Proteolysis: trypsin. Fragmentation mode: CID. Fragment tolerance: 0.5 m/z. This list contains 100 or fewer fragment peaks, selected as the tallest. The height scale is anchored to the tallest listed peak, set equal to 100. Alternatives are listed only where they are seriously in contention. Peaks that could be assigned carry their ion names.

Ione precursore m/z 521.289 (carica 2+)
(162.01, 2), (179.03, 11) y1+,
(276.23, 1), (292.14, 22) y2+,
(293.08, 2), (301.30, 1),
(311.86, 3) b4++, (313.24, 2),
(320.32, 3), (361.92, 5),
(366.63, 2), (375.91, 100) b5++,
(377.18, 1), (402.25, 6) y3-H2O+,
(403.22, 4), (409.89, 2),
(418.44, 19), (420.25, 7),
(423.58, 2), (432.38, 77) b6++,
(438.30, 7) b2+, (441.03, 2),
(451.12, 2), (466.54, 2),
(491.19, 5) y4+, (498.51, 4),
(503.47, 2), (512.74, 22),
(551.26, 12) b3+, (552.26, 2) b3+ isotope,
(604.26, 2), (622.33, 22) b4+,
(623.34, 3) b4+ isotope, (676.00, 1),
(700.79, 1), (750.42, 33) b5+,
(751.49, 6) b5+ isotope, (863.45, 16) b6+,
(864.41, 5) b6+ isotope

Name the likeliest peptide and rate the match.
(+229.16)-AHIAQLC(+57.02)
Estimated confidence: 0.99